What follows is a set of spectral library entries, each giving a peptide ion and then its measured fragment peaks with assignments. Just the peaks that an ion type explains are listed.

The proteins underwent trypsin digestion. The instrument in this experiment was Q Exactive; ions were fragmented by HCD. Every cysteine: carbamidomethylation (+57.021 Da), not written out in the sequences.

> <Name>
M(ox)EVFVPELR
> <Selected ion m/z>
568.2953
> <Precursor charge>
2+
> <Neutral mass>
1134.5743
MZ,int,Annotation
760.436,100,y6
86.097,81,imm L/I
514.299,75,y4
376.154,62,b3
277.086,49,b2
859.504,48,y7
120.081,39,imm F
613.367,29,y5
249.091,26,a2
288.203,25,y2
175.119,17,y1
536.298,17,p-CH4SO^2+
312.156,14,b3-CH4SO
259.075,12,b2-H2O
523.220,11,b4
84.045,9,imm E-H2O
988.550,9,y8
102.055,9,imm E
213.087,8,b2-CH4SO
497.271,7,y4-NH3
348.160,6,a3
227.103,5,internal-PE
495.226,4,a4
358.144,4,b3-H2O
Estimated confidence: almost certain

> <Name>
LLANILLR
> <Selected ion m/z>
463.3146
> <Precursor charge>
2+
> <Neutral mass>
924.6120
MZ,int,Annotation
86.097,100,imm L/I
699.451,53,y6
199.181,50,a2
227.175,23,b2
628.414,14,y5
175.119,11,y1
401.288,8,y3
812.535,8,y7
288.203,5,y2
157.134,5,internal-LA-CO
514.372,4,y4
185.129,4,internal-LA
299.171,3,internal-LAN
186.087,2,internal-AN
412.256,2,b4
298.213,2,b3
158.092,2,y1-NH3
87.056,2,imm N
384.262,1,y3-NH3
Estimated confidence: almost certain